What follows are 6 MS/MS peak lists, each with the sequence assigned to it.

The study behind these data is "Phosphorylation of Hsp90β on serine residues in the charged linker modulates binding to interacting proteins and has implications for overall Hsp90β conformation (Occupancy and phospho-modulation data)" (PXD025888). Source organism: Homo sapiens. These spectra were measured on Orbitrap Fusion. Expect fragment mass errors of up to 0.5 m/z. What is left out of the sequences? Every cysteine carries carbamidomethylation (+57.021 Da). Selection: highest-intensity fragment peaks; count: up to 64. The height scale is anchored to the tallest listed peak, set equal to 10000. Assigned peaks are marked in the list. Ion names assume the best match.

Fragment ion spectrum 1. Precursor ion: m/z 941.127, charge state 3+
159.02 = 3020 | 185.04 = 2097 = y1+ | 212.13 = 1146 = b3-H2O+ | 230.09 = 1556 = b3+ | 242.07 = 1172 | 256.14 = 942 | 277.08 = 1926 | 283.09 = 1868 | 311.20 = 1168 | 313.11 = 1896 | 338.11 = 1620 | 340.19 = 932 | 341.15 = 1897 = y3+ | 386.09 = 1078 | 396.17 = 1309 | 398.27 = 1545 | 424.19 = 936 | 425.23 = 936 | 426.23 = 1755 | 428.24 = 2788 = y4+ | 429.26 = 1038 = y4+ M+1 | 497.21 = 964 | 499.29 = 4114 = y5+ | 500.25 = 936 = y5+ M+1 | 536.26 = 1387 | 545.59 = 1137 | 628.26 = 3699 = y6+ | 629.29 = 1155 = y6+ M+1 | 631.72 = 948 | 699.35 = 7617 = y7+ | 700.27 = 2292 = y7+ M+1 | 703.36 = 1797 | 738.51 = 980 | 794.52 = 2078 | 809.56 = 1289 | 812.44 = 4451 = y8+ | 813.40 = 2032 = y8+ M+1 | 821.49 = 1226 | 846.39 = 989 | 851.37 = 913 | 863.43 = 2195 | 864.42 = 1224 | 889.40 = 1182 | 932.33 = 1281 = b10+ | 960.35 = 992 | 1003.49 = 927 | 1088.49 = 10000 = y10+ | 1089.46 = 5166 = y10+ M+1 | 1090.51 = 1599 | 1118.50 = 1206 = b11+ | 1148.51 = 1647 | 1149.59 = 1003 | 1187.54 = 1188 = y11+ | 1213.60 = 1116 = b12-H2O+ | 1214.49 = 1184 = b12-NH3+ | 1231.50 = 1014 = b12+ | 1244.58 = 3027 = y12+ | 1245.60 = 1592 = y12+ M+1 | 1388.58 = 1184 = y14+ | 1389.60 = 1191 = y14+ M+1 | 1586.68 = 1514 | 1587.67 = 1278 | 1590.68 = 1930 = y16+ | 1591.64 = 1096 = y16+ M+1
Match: SAAPGSLGYQWLSDGSGVFEIAEASGVR(+10) 99%
Organism: Homo sapiens

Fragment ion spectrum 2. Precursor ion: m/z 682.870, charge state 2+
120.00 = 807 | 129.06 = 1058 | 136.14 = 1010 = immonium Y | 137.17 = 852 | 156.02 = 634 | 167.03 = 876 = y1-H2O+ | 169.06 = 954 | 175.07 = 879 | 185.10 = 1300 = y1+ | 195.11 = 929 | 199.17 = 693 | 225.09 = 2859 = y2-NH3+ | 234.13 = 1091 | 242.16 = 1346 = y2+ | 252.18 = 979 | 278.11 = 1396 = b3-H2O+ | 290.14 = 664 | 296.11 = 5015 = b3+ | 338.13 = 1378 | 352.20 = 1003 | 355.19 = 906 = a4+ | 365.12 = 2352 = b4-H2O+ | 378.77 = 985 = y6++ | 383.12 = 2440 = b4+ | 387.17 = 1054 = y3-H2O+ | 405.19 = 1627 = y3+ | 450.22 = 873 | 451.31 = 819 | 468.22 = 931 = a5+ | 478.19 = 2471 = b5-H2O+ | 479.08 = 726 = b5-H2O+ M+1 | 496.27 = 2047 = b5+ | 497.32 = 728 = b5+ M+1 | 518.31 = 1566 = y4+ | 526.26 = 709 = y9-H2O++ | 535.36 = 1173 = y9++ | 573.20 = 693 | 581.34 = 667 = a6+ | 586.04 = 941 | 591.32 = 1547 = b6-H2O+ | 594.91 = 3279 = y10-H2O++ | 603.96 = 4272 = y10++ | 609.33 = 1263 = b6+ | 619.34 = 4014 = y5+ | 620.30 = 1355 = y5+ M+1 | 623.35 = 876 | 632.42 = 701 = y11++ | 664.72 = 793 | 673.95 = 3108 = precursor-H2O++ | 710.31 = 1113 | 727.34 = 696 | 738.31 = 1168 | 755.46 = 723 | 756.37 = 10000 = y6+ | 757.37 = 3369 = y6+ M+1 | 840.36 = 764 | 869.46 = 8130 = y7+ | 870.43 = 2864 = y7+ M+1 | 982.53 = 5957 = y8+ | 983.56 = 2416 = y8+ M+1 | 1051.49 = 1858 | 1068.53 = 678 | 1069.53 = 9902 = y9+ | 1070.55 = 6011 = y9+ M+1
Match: TGHSLLHTLYGR(+10) 99%
Organism: Homo sapiens

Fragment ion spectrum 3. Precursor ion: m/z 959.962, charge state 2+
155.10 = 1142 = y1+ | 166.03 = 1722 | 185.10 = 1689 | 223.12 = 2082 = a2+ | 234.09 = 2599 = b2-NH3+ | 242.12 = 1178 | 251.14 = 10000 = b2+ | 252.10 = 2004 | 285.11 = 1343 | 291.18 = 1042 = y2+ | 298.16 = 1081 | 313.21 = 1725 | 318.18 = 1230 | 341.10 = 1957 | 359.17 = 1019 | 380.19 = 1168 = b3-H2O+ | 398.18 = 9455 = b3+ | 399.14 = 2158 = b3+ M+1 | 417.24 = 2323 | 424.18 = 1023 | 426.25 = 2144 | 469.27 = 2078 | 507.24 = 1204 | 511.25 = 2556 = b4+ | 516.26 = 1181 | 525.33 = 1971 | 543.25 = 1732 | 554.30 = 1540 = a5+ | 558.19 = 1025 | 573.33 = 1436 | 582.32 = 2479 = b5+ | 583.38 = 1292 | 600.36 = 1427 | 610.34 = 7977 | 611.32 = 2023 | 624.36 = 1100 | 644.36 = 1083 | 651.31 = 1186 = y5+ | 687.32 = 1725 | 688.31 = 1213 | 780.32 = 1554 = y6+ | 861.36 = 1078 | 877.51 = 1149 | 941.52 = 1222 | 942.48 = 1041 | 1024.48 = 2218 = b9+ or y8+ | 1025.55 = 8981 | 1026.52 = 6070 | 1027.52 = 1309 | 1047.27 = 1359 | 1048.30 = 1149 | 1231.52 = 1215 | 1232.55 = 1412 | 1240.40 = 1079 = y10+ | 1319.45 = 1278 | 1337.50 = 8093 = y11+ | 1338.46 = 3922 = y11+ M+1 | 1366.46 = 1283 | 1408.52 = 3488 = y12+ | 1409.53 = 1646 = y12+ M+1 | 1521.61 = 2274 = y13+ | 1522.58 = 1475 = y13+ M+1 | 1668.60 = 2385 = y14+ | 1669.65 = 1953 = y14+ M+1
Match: LHFLAPSEEDEMNDK(+8)K(+8) 99%
Organism: Homo sapiens

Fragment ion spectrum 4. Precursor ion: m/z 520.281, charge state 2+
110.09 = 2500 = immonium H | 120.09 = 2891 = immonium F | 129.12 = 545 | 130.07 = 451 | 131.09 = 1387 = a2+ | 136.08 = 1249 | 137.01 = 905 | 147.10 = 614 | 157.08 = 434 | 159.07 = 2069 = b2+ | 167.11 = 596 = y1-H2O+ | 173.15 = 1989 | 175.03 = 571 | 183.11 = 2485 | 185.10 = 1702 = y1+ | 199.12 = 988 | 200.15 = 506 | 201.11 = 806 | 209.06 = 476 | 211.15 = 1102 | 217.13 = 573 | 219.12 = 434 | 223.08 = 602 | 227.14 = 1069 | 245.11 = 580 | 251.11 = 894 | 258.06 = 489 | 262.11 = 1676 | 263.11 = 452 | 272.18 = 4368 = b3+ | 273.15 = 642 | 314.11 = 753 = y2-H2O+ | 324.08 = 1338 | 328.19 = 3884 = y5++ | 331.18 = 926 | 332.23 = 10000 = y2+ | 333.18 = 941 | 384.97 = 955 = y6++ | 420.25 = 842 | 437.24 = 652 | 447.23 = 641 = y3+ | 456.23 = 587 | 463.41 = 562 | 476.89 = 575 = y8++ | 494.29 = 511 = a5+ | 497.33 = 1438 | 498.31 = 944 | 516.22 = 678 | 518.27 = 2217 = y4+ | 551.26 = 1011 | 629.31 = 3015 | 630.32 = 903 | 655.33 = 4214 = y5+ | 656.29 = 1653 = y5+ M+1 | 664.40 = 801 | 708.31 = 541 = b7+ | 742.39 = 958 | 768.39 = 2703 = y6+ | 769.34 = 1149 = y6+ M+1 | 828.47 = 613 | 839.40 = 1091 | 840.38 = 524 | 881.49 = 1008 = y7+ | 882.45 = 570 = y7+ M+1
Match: SALLHADFR(+10) 99%
Organism: Homo sapiens

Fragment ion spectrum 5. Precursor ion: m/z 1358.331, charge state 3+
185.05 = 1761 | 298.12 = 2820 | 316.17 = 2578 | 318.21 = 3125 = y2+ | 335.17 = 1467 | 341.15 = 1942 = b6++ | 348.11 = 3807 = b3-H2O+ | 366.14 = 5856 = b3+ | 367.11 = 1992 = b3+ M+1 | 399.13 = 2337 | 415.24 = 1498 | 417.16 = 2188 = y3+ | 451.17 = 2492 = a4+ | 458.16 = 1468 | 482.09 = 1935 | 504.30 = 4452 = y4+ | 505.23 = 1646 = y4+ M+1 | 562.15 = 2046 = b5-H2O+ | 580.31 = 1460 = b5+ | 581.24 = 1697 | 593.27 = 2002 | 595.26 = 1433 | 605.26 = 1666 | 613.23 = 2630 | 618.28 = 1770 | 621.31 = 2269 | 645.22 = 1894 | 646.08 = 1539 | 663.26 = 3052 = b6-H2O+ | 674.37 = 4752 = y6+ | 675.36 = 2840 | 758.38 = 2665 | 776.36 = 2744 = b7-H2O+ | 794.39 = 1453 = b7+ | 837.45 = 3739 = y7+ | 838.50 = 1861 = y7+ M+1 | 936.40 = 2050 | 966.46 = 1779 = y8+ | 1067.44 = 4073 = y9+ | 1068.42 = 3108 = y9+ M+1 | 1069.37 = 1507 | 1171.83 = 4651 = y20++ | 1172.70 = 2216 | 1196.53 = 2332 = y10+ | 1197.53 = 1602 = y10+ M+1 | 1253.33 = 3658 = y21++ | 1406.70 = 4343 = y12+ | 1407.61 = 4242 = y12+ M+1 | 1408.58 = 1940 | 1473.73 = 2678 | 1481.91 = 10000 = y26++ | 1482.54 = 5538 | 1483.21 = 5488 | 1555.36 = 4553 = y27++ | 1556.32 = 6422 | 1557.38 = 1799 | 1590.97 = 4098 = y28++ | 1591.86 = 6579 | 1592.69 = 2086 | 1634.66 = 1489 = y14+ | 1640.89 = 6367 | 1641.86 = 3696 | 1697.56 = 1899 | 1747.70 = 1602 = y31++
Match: YSDLTTLVAFPSSSVYPTK(+8)DEENNPLETEYGLSVYK(+8) 99%
Organism: Homo sapiens

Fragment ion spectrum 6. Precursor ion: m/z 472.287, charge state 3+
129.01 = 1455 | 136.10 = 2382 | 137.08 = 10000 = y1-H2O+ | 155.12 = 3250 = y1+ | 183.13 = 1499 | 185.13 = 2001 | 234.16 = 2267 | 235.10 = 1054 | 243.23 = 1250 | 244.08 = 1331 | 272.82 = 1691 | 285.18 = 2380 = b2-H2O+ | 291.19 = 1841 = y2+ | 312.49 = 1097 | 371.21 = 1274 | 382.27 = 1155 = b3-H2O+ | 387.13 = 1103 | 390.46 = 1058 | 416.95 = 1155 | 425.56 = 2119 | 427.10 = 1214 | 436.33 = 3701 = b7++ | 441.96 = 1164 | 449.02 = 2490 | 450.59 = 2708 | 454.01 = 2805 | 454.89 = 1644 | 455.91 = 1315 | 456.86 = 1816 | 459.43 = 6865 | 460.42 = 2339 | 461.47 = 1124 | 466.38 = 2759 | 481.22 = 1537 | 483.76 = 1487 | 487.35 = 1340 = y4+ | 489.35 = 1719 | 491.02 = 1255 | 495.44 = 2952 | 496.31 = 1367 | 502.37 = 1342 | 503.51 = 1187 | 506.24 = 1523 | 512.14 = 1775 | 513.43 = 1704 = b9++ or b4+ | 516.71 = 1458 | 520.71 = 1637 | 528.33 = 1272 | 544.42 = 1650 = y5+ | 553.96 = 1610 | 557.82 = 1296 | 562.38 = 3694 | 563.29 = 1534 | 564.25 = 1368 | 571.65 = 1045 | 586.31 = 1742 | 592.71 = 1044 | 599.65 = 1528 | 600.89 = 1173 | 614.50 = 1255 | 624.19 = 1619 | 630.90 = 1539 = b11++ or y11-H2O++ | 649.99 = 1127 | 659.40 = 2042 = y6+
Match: K(+8)R(+10)PLENDGPVK(+8)K(+8) 99%
Organism: Homo sapiens